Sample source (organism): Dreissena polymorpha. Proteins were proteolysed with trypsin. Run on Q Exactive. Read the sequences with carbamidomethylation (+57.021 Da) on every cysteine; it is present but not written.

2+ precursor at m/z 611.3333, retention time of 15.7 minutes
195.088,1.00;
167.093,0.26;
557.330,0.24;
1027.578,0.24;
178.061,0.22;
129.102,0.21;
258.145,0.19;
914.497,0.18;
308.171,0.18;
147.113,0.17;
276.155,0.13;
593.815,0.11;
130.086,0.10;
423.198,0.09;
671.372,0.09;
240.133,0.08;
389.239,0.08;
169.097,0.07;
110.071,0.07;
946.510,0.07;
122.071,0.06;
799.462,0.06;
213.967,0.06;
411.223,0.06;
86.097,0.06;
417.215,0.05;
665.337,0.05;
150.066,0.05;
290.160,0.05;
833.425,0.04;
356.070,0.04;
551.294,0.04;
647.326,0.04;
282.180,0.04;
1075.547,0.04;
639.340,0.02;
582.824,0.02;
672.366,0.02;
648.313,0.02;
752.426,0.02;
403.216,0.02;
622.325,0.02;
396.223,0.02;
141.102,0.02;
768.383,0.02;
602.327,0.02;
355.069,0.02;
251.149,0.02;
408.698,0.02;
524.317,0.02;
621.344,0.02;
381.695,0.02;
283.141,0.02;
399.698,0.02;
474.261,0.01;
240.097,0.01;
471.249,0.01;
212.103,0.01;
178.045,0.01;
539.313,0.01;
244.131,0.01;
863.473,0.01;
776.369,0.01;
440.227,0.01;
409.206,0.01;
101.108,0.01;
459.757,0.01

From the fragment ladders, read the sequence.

The precursor appears at m/z 611.3333 with charge 2+; its neutral mass is 1220.652 Da.

y series from the C-terminal end, starting value H2O + H+ (19.018):
y1 147.113: +128.095 = K
y2 276.155: +129.042 = E
y3 389.239: +113.084 = L/I
y5 557.330: +168.091 = a gap (could be A + P, in either order)
y6 671.372: +114.042 = N
y7 799.462: +128.090 = K
y8 914.497: +115.035 = D
y9 1027.578: +113.081 = L/I
What is left from the last y ion to MH+: 194.08 = a gap (could be G + H, in either order)

b series | from N-terminus | start H+ (1.007):
b2 195.088: +194.081 = a gap (could be G + H, in either order)
b3 308.171: +113.083 = L/I
b4 423.198: +115.027 = D
b5 551.294: +128.096 = K
b6 665.337: +114.043 = N
b8 833.425: +168.088 = a gap (could be A + P, in either order)
b9 946.510: +113.085 = L/I
b10 1075.547: +129.037 = E
MH+ - H2O - last b ion: 128.10 = K

The steps fix <194.081>LDKN<168.088>LEK, where a mass stands for residues that they leave open. Read L as L or I.

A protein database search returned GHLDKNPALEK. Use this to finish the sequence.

- GH: calculated 194.080, observed 194.081
- PA: calculated 168.090, observed 168.088
Total: 1220.651 Da calculated, 1220.652 Da from the precursor.

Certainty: almost certain, 99%
Assignments: b2 195.088; a2 167.093; y5 557.330; y9 1027.578; y1-H2O 129.102; y2-H2O 258.145; y8 914.497; b3 308.171; y1 147.113; y2 276.155; y1-NH3 130.086; b4 423.198; y6 671.372; y3 389.239; internal PA 169.097; Imm-H 110.071; b9 946.510; y7 799.462; internal PALE 411.223; Imm-L/I 86.097; b8++ 417.215; b6 665.337; b3-H2O 290.160; b8 833.425; b5 551.294; b6-H2O 647.326; internal PAL 282.180; b10 1075.547; y10++ 582.824; b6-NH3 648.313; internal NPAL 396.223; internal PA-CO 141.102; p-H2O++ 602.327; internal HL 251.149; b7++ 381.695; internal NPA 283.141; internal NP 212.103; y5-H2O 539.313; internal DK 244.131; Imm-K 101.108